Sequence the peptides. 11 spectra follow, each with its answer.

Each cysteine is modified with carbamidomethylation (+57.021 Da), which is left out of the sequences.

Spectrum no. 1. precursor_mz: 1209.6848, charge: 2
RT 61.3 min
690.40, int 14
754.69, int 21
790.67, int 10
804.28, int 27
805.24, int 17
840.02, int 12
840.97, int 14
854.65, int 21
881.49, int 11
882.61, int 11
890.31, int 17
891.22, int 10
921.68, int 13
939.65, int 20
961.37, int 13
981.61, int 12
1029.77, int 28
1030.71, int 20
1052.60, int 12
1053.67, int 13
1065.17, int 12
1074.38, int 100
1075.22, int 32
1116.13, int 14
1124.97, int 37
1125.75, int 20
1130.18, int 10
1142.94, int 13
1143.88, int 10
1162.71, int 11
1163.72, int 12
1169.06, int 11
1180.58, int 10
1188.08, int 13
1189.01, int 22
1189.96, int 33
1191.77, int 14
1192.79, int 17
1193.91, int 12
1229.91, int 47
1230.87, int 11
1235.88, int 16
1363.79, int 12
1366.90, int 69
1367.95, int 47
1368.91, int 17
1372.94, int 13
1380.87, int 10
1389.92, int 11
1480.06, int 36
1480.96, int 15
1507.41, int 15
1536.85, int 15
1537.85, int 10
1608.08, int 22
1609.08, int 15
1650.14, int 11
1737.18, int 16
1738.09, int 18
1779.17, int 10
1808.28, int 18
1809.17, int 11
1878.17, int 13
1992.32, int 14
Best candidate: AVTPELAEQLHSIFLEVIIAPK (confidence 0.99)
Mass error: -0.8 ppm | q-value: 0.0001 | Order not fixed by the main ion series: A1-V2, P4-E5, I18-K22
Assignments:
882.61  y8
890.31  b16^2
921.68  b9-H2O
939.65  b9
961.37  y17^2
1029.77  y9
1030.71  y9+i
1074.38  y19^2
1124.97  y20^2
1142.94  y10
1143.88  y10+i
1189.96  b11
1229.91  y11
1230.87  y11+i
1366.90  y12
1367.95  y12+i
1372.94  b13-NH3
1389.92  b13
1480.06  y13
1480.96  y13+i
1536.85  b14
1537.85  b14+i
1608.08  y14
1609.08  y14+i
1650.14  b15
1737.18  y15
1738.09  y15+i
1779.17  b16
1808.28  y16
1809.17  y16+i
1878.17  b17

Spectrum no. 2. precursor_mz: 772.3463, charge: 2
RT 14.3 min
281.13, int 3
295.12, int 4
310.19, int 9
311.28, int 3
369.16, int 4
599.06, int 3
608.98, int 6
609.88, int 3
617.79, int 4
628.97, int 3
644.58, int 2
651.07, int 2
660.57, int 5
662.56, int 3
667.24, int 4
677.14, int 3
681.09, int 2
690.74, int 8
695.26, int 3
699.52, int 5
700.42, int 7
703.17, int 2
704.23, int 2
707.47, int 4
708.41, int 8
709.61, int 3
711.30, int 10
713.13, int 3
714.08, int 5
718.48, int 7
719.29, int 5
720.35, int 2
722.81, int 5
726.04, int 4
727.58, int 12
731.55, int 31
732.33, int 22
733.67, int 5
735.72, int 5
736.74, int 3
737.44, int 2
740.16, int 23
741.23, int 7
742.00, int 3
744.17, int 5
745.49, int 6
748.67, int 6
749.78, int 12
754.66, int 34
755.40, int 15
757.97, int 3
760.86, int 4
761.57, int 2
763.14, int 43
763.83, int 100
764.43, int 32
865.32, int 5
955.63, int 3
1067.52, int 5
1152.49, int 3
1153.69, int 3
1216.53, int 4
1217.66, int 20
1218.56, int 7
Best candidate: QGYKSDVM(ox)HGDYK (confidence 0.90)
Mass error: +0.5 ppm | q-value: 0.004 | Order not fixed by the main ion series: Q1-K4, S5-D6, V7-D11, Y12-K13
Assignments:
310.19  y2
763.83  prec-H2O^2
865.32  y7
1067.52  y9
1216.53  b11-H2O
1217.66  b11-NH3
1218.56  b11-NH3+i

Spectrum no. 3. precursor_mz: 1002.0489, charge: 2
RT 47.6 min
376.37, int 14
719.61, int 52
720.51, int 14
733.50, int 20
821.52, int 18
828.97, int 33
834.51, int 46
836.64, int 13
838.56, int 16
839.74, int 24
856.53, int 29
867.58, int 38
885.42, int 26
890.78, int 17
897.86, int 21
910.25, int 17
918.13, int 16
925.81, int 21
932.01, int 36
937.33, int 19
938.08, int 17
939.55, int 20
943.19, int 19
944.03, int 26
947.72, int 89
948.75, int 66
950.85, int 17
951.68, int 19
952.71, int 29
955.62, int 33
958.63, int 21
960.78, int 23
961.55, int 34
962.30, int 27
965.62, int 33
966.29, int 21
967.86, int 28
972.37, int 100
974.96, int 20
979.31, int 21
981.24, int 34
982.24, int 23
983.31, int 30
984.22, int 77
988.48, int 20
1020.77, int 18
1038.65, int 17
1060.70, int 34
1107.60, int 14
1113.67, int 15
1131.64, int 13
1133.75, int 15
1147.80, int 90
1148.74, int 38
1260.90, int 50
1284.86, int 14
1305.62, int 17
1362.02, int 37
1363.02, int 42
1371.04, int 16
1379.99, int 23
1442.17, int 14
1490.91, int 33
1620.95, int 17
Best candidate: VGLNEETLSILDTEITKK (confidence 0.99)
Mass error: -0.1 ppm | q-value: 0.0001 | Order not fixed by the main ion series: G2-L3, N4-E5, T13-I15, T16-K18
Assignments:
376.37  y3
719.61  y6
720.51  y6+i
834.51  y7
838.56  b8-H2O
856.53  b8
867.58  y15^2
947.72  y8
948.75  y8+i
952.71  y17^2
1038.65  b10-H2O
1060.70  y9
1147.80  y10
1148.74  y10+i
1260.90  y11
1284.86  b12
1362.02  y12
1490.91  y13

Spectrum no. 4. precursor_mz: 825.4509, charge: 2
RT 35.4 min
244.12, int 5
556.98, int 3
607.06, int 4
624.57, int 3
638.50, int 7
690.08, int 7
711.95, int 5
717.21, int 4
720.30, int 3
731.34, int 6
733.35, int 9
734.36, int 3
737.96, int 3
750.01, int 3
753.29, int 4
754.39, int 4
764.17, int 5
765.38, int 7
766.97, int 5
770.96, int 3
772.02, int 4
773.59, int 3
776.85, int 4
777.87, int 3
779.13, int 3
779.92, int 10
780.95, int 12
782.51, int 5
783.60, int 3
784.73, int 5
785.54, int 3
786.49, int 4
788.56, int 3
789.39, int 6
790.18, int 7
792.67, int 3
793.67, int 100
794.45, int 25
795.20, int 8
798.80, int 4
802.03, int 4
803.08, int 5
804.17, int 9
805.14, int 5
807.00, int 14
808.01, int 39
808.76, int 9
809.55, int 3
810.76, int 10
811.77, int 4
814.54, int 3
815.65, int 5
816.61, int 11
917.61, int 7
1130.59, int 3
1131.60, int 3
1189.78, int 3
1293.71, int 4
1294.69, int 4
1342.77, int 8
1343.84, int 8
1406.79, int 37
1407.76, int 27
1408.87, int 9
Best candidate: M(ox)LSIPRDTISYIPK (confidence 0.90)
Mass error: +0.9 ppm | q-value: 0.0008 | Order not fixed by the main ion series: M1-I4, P5-T8, I9-S10, P13-K14
Assignments:
244.12  y2
720.30  y6
816.61  prec-H2O^2
1130.59  b10
1189.78  y10
1293.71  b11
1294.69  b11+i
1406.79  b12
1407.76  b12+i

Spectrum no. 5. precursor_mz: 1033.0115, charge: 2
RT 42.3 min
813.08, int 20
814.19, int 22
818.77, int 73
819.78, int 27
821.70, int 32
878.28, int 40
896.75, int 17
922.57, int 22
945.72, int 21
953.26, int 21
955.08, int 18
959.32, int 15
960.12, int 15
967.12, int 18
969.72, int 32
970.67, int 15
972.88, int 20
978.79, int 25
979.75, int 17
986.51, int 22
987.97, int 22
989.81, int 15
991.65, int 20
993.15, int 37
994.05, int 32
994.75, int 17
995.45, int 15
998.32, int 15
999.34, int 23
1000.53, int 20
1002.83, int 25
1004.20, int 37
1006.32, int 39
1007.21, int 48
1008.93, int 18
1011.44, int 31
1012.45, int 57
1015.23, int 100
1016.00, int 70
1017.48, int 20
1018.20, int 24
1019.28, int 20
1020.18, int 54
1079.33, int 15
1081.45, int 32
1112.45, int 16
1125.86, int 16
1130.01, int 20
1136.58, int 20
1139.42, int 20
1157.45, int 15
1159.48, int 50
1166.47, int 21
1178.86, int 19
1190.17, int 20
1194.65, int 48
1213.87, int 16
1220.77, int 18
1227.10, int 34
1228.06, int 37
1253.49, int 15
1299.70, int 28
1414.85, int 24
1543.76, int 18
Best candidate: FYLVQDYNSGNKFGWVK (confidence 0.90)
Mass error: -1.0 ppm | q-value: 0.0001 | Order not fixed by the main ion series: F1-L3, V4-Q5, N8-K17
Assignments:
821.70  y14^2
878.28  y15^2 or y7
1112.45  b9-H2O
1136.58  y10
1299.70  y11
1414.85  y12

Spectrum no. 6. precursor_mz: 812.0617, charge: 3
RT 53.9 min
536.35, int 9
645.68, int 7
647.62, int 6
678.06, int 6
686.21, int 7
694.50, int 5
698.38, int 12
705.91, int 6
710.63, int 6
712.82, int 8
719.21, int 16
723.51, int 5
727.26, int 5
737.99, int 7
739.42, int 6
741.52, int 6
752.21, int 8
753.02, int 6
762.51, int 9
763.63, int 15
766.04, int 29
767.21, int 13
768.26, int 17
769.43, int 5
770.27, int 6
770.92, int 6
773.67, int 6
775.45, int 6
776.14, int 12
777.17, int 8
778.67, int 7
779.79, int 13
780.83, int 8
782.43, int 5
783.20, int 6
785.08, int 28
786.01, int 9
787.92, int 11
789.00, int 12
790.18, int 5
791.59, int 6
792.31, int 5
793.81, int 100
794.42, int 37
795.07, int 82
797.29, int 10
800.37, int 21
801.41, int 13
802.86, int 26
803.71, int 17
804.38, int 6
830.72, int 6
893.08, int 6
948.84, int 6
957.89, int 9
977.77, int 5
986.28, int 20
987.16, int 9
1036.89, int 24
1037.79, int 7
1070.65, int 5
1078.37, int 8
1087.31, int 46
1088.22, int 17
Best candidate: NM(ox)TTGESETIELDALVEYFKK (confidence 0.90)
Mass error: +0.5 ppm | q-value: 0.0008 | Order not fixed by the main ion series: N1-M2, S7-E8, T9-I10, E11-K21
Assignments:
678.06  y11^2
785.08  y13^2
893.08  y15^2
957.89  y16^2
986.28  y17^2
1036.89  y18^2
1087.31  y19^2

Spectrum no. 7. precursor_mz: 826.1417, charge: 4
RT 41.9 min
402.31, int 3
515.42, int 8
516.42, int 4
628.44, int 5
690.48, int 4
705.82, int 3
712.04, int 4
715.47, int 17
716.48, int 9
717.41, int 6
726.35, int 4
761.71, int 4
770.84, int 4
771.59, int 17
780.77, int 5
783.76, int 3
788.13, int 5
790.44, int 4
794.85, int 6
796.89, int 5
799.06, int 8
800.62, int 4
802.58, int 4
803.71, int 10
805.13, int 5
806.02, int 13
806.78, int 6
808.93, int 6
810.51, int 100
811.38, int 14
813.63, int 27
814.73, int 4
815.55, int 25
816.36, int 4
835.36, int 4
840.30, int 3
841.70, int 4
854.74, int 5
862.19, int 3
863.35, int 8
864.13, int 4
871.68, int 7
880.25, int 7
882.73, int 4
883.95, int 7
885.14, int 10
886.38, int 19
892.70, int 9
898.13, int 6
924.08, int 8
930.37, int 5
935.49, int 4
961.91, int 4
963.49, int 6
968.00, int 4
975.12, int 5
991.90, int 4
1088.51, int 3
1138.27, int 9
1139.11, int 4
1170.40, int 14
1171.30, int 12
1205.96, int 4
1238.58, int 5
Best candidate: VGTRCCTKPESERM(ox)PCTEDYLSLILNR (confidence 0.90)
Mass error: +0.5 ppm | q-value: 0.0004 | Order not fixed by the main ion series: V1-T7, P9-L21, L25-R27
Assignments:
402.31  y3
515.42  y4
516.42  y4+i
628.44  y5
715.47  y6
716.48  y6+i
810.51  y7-H2O
811.38  y7-H2O+i
835.36  b7
963.49  b8
1170.40  y19^2

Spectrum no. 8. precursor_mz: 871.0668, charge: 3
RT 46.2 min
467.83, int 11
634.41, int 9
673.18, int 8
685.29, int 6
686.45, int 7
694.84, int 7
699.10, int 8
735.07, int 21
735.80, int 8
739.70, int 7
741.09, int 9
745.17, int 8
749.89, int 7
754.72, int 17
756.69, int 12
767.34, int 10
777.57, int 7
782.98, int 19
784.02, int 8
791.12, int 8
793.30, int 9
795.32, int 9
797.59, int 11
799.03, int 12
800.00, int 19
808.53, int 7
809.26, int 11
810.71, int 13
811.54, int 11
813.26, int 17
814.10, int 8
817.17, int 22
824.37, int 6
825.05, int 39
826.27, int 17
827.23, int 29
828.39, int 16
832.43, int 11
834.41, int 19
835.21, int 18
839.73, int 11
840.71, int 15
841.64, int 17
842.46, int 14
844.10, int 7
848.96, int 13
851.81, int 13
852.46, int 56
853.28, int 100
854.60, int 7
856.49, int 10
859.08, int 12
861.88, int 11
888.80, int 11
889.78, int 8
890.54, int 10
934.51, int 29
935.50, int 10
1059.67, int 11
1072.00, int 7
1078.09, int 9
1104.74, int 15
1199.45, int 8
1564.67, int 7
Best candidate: TSDSEFTM(ox)DNSLYGLPQGSAFSLK (confidence 0.90)
Mass error: -0.4 ppm | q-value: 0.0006 | Order not fixed by the main ion series: T1-M8, D9-L12, P16-A20, F21-K24
Assignments:
467.83  y9^2
634.41  y12^2 or y6-H2O
673.18  b12^2
754.72  b13^2
848.96  y16^2
934.51  y9
935.50  y9+i
1059.67  b20^2
1104.74  y11
1564.67  b14

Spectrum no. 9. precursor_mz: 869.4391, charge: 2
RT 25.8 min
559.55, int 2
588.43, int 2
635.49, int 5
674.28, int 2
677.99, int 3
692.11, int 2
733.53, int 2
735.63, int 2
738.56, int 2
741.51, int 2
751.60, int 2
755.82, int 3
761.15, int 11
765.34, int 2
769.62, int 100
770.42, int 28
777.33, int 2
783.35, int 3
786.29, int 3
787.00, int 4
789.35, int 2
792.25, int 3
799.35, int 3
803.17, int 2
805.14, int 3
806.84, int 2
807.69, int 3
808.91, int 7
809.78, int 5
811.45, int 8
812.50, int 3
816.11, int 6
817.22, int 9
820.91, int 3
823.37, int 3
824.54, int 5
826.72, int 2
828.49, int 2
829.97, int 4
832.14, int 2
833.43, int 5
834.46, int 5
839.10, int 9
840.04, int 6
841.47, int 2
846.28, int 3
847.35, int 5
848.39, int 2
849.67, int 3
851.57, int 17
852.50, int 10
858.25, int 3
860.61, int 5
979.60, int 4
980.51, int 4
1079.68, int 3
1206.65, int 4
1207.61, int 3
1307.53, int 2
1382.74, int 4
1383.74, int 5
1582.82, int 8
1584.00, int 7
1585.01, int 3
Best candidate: TVPAYQVNNYRYIH (confidence 0.99)
Mass error: +0.1 ppm | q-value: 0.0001 | Order not fixed by the main ion series: T1-V2, P3-Y5, Q6-V7, N8-Y10, R11-I13
Assignments:
588.43  y4
741.51  b7-H2O
769.62  y12^2
847.35  y6-H2O
979.60  y7
1206.65  y9
1207.61  y9+i
1582.82  b13
1584.00  b13+i

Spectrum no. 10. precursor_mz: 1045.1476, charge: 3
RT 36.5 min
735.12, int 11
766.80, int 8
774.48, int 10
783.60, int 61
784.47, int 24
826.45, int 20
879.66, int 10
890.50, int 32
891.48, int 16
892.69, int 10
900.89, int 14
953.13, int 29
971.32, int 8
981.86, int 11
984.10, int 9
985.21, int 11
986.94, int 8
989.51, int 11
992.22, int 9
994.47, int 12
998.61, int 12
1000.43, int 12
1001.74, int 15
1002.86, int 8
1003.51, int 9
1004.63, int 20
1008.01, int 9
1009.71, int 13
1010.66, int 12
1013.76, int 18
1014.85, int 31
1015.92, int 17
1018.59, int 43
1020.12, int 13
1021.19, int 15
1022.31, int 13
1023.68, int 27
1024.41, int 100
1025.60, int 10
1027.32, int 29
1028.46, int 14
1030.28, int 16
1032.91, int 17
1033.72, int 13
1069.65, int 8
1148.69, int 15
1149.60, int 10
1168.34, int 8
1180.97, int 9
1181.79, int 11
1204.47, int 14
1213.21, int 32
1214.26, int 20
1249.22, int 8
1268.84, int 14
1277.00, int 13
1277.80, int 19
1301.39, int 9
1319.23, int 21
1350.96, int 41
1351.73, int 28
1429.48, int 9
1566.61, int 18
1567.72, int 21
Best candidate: YNGVFQECCQAEDKGACLLPKIETM(ox)R (confidence 0.90)
Mass error: +2.3 ppm | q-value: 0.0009 | Order not fixed by the main ion series: Y1-V4, F5-Q6, C8-D13, K14-C17, P20-R26
Assignments:
766.80  y13^2
890.50  y7
891.48  y7+i
1003.51  y8
1009.71  b17^2
1148.69  y19^2
1213.21  y20^2
1350.96  y22^2

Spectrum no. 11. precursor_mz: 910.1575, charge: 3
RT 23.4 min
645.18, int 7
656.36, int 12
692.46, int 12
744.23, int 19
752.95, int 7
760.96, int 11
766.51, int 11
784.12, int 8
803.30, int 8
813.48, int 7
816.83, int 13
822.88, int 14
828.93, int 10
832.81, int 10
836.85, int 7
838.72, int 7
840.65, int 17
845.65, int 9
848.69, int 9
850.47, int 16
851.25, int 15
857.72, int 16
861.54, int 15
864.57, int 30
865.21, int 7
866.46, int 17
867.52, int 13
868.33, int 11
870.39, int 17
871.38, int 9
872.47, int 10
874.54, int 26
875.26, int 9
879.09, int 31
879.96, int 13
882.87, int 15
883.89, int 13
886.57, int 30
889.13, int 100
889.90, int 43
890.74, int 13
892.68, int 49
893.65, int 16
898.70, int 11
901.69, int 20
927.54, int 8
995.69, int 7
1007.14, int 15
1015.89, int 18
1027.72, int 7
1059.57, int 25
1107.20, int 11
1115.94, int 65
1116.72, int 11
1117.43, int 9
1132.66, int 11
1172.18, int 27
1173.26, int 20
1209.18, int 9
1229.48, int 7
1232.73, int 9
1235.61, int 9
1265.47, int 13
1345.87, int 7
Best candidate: SNAIILSNNKQTVGIGAGQM(ox)NRVGAAK (confidence 0.90)
Mass error: +2.1 ppm | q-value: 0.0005 | Order not fixed by the main ion series: S1-I4, L6-S7, K10-V13, I15-K27
Assignments:
645.18  y13^2
692.46  b13^2
813.48  b8
892.68  y18-H2O^2
901.69  y18^2
927.54  b9
1015.89  y20^2
1027.72  a10
1115.94  y22^2
1172.18  y23^2
1345.87  y14

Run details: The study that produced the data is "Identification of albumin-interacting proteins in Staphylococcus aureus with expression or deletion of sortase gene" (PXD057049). Taxonomy: Staphylococcus aureus. Sample details: genotype: srtA deletion; treatment: albumin bait; extract: albumin pull-down. The peptides come from proteins digested with trypsin. Spectra were acquired by CID fragmentation; the instrument was LTQ Orbitrap Elite. Fragment m/z values are accurate only to about 0.5.